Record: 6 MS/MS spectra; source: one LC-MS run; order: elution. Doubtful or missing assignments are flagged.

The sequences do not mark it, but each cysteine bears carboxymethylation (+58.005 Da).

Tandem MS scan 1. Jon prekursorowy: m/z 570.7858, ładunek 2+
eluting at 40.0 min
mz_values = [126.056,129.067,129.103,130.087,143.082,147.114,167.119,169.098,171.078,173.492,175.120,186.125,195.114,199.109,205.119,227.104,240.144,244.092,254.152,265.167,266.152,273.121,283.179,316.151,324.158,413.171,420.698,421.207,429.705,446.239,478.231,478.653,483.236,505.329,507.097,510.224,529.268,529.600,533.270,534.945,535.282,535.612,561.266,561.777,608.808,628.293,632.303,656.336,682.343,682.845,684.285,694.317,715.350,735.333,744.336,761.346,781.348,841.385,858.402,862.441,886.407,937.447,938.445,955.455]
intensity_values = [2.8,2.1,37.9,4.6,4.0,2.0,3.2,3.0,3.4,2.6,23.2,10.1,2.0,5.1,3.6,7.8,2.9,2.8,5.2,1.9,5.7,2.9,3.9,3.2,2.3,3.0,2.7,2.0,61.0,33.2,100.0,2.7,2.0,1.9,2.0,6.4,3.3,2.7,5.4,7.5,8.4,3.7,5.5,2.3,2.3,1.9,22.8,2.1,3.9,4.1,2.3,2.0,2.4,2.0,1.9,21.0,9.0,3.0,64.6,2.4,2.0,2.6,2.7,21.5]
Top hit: GKPPEADGVDR [0.99]
Monoisotopic mass: 1139.5571 Da
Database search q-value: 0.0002
Peak annotations:
  175.12 y1
  446.24 y4
  561.27 y5
  632.30 y6
  761.35 y7
  858.40 y8
  429.71 y8²⁺
  955.46 y9
  478.23 y9²⁺
  186.13 b2
  283.18 b3
  273.12 y2-NH3
  420.70 y8-H2O²⁺
  937.45 y9-H2O
  533.27 y10-H2O²⁺
  169.10 b2-NH3
  265.17 b3-H2O
  266.15 b3-NH3
  735.33 b8-NH3
  167.12 internal-PP-CO
  195.11 internal-PP
  199.11 internal-PE-CO
  227.10 internal-PE
  244.09 internal-ADG
  324.16 internal-PPE
  413.17 internal-PEAD
  510.22 internal-PPEAD
  938.45 y9-H2O iso1

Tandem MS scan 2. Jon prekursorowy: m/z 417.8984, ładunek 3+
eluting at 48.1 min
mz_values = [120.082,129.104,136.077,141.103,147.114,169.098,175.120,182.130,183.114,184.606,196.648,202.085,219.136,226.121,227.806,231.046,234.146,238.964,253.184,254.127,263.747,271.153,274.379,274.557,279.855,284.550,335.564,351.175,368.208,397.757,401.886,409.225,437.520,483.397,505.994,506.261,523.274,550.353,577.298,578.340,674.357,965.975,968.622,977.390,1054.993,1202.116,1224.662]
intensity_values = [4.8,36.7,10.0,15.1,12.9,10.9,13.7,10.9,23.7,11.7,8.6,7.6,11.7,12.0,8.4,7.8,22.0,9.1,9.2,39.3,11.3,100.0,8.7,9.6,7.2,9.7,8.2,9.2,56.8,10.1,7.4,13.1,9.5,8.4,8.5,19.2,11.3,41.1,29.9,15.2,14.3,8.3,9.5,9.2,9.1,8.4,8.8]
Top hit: NRPPLPAGTNSK [0.99]
Monoisotopic mass: 1250.6731 Da
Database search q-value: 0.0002
Peak annotations:
  147.11 y1
  234.15 y2
  506.26 y5
  577.30 y6
  674.36 y7
  271.15 b2
  136.08 b2²⁺
  368.21 b3
  184.61 b3²⁺
  578.34 b5
  129.10 y1-H2O
  254.13 b2-NH3
  351.18 b3-NH3
  550.35 a5
  141.10 internal-PA-CO
  169.10 internal-PA
  202.09 internal-NS
  226.12 internal-PAG

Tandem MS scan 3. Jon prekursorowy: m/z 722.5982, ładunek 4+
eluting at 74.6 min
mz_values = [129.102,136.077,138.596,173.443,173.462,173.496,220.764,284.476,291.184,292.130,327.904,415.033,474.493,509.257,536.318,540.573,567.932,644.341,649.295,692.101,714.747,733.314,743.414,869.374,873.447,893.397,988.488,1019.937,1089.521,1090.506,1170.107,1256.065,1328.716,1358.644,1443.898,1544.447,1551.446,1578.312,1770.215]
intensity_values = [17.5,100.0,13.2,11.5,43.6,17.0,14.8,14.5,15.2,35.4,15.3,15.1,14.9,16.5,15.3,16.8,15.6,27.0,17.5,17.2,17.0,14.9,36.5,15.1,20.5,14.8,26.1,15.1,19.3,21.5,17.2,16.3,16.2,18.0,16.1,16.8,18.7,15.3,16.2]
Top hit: KQATTNVYQVQTGSEYTDTSNHSSLK [0.60]
Peak annotations:
  873.45 y8
  988.49 y9
  1089.52 y10
  644.34 b6
  743.41 b7
  129.10 y1-H2O
  869.37 y16-NH3²⁺
  509.26 b9-NH3²⁺
  136.08 Y immonium

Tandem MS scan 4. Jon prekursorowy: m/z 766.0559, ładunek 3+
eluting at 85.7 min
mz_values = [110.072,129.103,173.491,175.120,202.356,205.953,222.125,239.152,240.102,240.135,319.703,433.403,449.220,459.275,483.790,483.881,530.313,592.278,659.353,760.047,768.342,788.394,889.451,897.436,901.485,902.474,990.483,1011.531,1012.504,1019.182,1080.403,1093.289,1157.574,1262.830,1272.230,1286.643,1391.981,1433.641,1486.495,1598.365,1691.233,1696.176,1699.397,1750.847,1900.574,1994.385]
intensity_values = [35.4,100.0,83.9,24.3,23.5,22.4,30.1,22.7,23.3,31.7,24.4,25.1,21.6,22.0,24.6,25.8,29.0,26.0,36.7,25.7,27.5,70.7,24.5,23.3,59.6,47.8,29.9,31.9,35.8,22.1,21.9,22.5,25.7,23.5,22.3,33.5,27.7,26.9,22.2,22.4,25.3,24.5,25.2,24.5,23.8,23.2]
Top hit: KQVTESSHLEQQLEEANAVR [0.90]
Monoisotopic mass: 2295.1455 Da
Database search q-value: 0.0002
Peak annotations:
  175.12 y1
  459.28 y4
  530.31 y5
  659.35 y6
  788.39 y7
  901.49 y8
  1157.57 y10
  1286.64 y11
  897.44 b8
  449.22 b8²⁺
  1011.53 y9-H2O
  1012.50 y9-NH3
  239.15 b2-H2O
  240.14 b2-NH3
  760.05 precursor-H2O³⁺
  110.07 H immonium

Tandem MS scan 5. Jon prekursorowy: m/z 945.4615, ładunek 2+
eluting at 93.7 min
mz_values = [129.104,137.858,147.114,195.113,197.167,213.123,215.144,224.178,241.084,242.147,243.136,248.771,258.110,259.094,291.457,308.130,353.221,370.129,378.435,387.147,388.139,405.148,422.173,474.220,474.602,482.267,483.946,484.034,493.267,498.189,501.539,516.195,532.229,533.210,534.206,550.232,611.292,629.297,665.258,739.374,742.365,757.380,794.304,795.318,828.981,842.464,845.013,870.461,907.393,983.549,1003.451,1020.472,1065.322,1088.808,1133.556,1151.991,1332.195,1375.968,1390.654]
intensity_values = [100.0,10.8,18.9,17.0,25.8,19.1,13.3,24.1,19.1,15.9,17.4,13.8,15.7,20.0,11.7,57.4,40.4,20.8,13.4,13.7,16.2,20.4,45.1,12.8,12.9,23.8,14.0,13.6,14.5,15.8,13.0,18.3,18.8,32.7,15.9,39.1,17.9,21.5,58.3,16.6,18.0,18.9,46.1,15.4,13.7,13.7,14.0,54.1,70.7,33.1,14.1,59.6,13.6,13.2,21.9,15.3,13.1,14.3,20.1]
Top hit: KLEEEQIILEDQNCK [0.99]
Monoisotopic mass: 1888.9088 Da
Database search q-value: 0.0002
Peak annotations:
  147.11 y1
  308.13 y2
  422.17 y3
  550.23 y4
  665.26 y5
  794.30 y6
  907.39 y7
  1020.47 y8
  1133.56 y9
  1390.65 y11
  757.38 b6
  870.46 b7
  983.55 b8
  129.10 y1-H2O
  405.15 y3-NH3
  533.21 y4-NH3
  1003.45 y8-NH3
  224.18 b2-H2O
  353.22 b3-H2O
  482.27 b4-H2O
  739.37 b6-H2O
  842.46 a7
  241.08 internal-EE-H2O
  243.14 internal-LE
  258.11 internal-EQ
  259.09 internal-EE
  370.13 internal-EEE-H2O
  388.14 internal-EEE
  516.20 internal-EEEQ

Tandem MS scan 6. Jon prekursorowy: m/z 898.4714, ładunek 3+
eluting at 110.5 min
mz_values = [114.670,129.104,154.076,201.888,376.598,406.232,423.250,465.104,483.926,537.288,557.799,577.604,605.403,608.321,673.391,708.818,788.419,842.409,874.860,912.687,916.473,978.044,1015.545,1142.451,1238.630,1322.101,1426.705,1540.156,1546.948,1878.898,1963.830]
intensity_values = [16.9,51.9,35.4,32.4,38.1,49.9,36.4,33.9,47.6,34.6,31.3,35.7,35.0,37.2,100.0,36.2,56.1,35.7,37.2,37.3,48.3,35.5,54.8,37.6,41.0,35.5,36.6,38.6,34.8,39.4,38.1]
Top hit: KLQESTQTVQALQYSTVDGPLTASK [0.90]
Monoisotopic mass: 2692.3919 Da
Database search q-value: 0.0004
Peak annotations:
  406.23 y4
  673.39 y7
  788.42 y8
  1238.63 y12
  916.47 b8
  1015.55 b9
  129.10 y1-H2O

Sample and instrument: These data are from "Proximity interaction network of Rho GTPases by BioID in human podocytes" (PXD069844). This sample is of Homo sapiens origin. Digest: trypsin. Spectra were acquired on Orbitrap Fusion.